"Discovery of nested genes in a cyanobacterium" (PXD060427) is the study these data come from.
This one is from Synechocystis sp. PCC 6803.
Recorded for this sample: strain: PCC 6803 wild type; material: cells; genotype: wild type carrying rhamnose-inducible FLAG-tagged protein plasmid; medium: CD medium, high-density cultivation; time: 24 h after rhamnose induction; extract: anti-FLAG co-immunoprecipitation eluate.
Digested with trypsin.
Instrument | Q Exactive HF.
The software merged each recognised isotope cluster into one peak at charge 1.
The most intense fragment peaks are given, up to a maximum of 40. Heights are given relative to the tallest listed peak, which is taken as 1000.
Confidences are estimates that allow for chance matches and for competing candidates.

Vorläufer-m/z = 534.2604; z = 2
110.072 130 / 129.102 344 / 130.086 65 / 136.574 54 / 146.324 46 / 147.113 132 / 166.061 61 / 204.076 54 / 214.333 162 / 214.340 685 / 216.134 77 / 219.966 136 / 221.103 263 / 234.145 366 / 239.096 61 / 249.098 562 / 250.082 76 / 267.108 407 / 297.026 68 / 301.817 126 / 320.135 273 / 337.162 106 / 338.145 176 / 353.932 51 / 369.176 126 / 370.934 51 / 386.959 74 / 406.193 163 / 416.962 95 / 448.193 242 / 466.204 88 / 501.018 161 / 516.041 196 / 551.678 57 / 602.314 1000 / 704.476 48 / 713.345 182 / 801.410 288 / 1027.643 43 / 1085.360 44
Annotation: 602.314 (y6), 249.098 (b2-H2O), 267.108 (b2), 234.145 (y2), 129.102 (y1-H2O), 801.410 (y8), 320.135 (b3-H2O), 448.193 (b4-H2O), 713.345 (y7-NH3), 338.145 (b3), 406.193 (y4), 147.113 (y1), 110.072 (imm H), 369.176 (internal PVGD), 337.162 (internal HAQ), 466.204 (b4), 216.134 (y2-H2O), 130.086 (y1-NH3)
Candidates:
1. EHAQPVGDSK (almost certain, 99%)
Chemical formula: C44H70N14O17; Bonds covered: 6 of 9; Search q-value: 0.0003; Source protein: Chaperonin GroEL 1 (groEL1, Q05972); Location: 132-141; Species: Synechocystis sp.; Observed mass: 1066.506 Da; Order not fixed by the main ion series: E1-H2, P5-V6, G7-D8